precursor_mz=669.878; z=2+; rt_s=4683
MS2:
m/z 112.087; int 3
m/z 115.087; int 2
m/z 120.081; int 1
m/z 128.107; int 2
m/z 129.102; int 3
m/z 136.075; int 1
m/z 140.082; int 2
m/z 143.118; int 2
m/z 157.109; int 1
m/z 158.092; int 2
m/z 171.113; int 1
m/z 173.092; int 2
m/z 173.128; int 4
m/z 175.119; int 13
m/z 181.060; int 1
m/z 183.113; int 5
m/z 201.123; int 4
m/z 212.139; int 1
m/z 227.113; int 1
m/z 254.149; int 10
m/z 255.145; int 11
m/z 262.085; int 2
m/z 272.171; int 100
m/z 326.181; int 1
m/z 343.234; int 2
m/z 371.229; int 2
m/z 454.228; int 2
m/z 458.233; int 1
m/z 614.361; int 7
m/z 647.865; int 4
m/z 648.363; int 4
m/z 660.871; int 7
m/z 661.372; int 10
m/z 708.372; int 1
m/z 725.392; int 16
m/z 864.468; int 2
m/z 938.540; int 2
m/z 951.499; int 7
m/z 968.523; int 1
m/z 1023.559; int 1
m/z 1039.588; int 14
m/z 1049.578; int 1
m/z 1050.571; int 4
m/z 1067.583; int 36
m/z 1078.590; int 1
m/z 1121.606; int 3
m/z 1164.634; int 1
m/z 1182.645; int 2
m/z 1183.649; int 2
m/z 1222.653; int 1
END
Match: VTAVSRPGLGEPR (prob. 99%)
Molecular formula: C57H99N19O18
Backbone bonds with an ion: 7 of 12
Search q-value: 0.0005
Specificity: one end was not made by the enzyme
Order not fixed by the main ion series: V1-T2, A3-V4, S5-R6, P7-L9
Labelled peaks:
175.119: y1
272.171: y2
458.233: y4
725.392: y7
968.523: y9
201.123: b2
371.229: b4
614.361: b6
938.540: b10
1067.583: b11
1164.634: b12
157.109: y1-H2O
158.092: y1-NH3
255.145: y2-NH3
708.372: y7-NH3
864.468: y8-NH3
951.499: y9-NH3
1121.606: y11-NH3
1222.653: y12-NH3
183.113: b2-H2O
254.149: b3-H2O
1049.578: b11-H2O
173.128: a2
343.234: a4
1039.588: a11
660.871: parent-H2O^2+
143.118: internal-AV-CO
171.113: internal-AV
173.092: internal-TA
454.228: internal-PGLGE
112.087: imm(R-NH3)
661.372: parent-H2O^2+ iso1

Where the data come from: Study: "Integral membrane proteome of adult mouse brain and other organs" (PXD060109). This sample is of Mus musculus origin. Conditions of this sample: genotype: wild type; material: intestine; extract: integral membrane fraction (carbonate-extracted); time: adult. Digestion was done with trypsin.